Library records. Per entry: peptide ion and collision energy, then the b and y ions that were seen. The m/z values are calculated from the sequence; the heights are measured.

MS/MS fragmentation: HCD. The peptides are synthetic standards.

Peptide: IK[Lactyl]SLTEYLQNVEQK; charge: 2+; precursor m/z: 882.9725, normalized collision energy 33
<pre>
	(147.113,12) [y1]
	(275.171,17) [y2]
	(314.207,100) [b2]
	(401.239,67) [b3]
	(404.214,20) [y3]
	(503.282,21) [y4]
	(514.324,4) [b4]
	(615.371,3) [b5]
	(617.325,42) [y5]
	(626.314,1) [y10 2+]
	(744.414,3) [b6]
	(745.384,27) [y6]
	(858.468,36) [y7]
	(907.477,5) [b7]
	(1020.561,2) [b8]
	(1021.531,43) [y8]
	(1150.574,32) [y9]
	(1251.622,52) [y10]
	(1364.706,20) [y11]
	(1451.738,71) [y12]
</pre>

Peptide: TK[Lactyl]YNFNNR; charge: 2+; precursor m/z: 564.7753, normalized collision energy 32
<pre>
	(175.119,15) [y1]
	(275.640,1) [y4 2+]
	(289.162,2) [y2]
	(302.171,35) [b2]
	(332.662,1) [y5 2+]
	(403.205,8) [y3]
	(465.234,5) [b3]
	(514.251,6) [y7 2+]
	(550.273,12) [y4]
	(664.316,31) [y5]
	(726.346,2) [b5]
	(827.379,100) [y6]
	(1027.496,3) [y7]
</pre>

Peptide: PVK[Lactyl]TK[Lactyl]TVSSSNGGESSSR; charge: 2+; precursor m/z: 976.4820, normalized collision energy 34
<pre>
	(175.119,14) [y1]
	(197.128,11) [b2]
	(397.245,74) [b3]
	(498.292,19) [b4]
	(698.408,11) [b5]
	(793.344,12) [y8]
	(799.456,12) [b6]
	(880.375,25) [y9]
	(967.408,32) [y10]
	(1054.440,100) [y11]
	(1153.508,43) [y12]
	(1254.556,85) [y13]
	(1454.672,36) [y14]
	(1555.719,66) [y15]
	(1755.836,10) [y16]
</pre>

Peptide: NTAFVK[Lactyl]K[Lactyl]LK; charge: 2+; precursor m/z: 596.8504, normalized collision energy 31
<pre>
	(147.113,100) [y1]
	(216.098,73) [b2]
	(260.197,15) [y2]
	(287.135,25) [b3]
	(380.252,3) [y5 2+]
	(453.787,15) [y6 2+]
	(460.313,31) [y3]
	(467.256,1) [b7 2+]
	(523.798,11) [b8 2+]
	(660.429,46) [y4]
	(759.497,40) [y5]
	(906.566,60) [y6]
	(977.603,58) [y7]
	(1046.588,6) [b8]
	(1078.651,2) [y8]
</pre>

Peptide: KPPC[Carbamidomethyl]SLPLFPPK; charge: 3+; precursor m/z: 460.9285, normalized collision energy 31
<pre>
	(147.113,57) [y1]
	(171.113,9) [y3 2+]
	(226.155,8) [b2]
	(242.123,2) [b4 2+]
	(244.166,27) [y2]
	(285.639,6) [b5 2+]
	(301.189,2) [y5 2+]
	(323.208,6) [b3]
	(341.218,100) [y3]
	(349.715,21) [y6 2+]
	(390.707,7) [b7 2+]
	(447.249,3) [b8 2+]
	(483.238,5) [b4]
	(488.287,21) [y4]
	(569.310,1) [b10 2+]
	(570.270,24) [b5]
	(601.371,8) [y5]
	(617.836,2) [b11 2+]
	(683.354,23) [b6]
	(698.424,65) [y6]
	(893.491,8) [b8]
</pre>

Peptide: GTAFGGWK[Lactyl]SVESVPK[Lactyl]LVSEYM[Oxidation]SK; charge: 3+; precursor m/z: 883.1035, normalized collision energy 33
<pre>
	(147.113,100) [y1]
	(159.076,59) [b2]
	(230.114,55) [b3]
	(377.182,29) [b4]
	(381.180,26) [y3]
	(434.203,37) [b5]
	(635.323,62) [y10 2+]
	(760.318,34) [y6]
	(859.387,67) [y7]
	(972.471,42) [y8]
	(1107.554,59) [y18 2+]
	(1269.640,90) [y10]
</pre>

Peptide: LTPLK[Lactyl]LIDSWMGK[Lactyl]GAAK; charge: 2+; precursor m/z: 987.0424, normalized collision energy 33
<pre>
	(147.113,14) [y1]
	(215.139,13) [b2]
	(218.150,13) [y2]
	(289.187,6) [y3]
	(312.192,10) [b3]
	(346.208,46) [y4]
	(546.325,18) [y5]
	(603.346,63) [y6]
	(625.392,17) [b5]
	(734.387,41) [y7]
	(738.476,9) [b6]
	(879.977,21) [y15 2+]
	(920.466,31) [y8]
	(1007.498,54) [y9]
	(1122.525,100) [y10]
	(1235.609,94) [y11]
	(1348.693,89) [y12]
	(1548.809,40) [y13]
	(1661.893,7) [y14]
	(1758.946,11) [y15]
</pre>

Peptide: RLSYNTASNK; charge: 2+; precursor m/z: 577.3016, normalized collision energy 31
<pre>
	(147.113,100) [y1]
	(261.156,58) [y2]
	(270.192,9) [b2]
	(317.669,8) [b5 2+]
	(348.188,72) [y3]
	(357.224,8) [b3]
	(368.193,26) [b6 2+]
	(403.711,3) [b7 2+]
	(419.225,19) [y4]
	(447.227,6) [b8 2+]
	(520.273,19) [y5]
	(520.288,19) [b4]
	(634.331,41) [b5]
	(735.378,39) [b6]
	(797.379,2) [y7]
	(806.416,80) [b7]
	(884.411,3) [y8]
	(893.448,59) [b8]
	(997.495,1) [y9]
	(1007.490,47) [b9]
</pre>

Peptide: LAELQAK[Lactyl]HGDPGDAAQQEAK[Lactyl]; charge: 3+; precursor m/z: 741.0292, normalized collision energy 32
<pre>
	(110.071,27) [y1 2+]
	(185.128,100) [b2]
	(210.110,2) [y3 2+]
	(219.134,9) [y1]
	(314.171,63) [b3]
	(338.169,13) [y5 2+]
	(419.214,8) [y3]
	(427.255,17) [b4]
	(482.267,1) [b8 2+]
	(543.757,48) [y10 2+]
	(547.272,22) [y4]
	(555.314,1) [b5]
	(601.270,1) [y11 2+]
	(626.351,6) [b6]
	(675.331,8) [y5]
	(698.310,17) [y13 2+]
	(702.841,9) [b13 2+]
	(746.368,25) [y6]
	(798.368,5) [y14 2+]
	(817.405,26) [y7]
	(833.887,19) [y15 2+]
	(897.916,3) [y16 2+]
	(901.937,3) [b17 2+]
	(932.432,3) [y8]
	(954.458,13) [y17 2+]
	(963.526,3) [b8]
	(989.453,20) [y9]
	(1001.977,3) [b19 2+]
	(1054.498,26) [y19 2+]
	(1086.506,88) [y10]
	(1135.574,44) [b10]
	(1258.555,21) [y12]
	(1395.614,8) [y13]
	(1404.675,4) [b13]
	(1475.713,2) [b14]
</pre>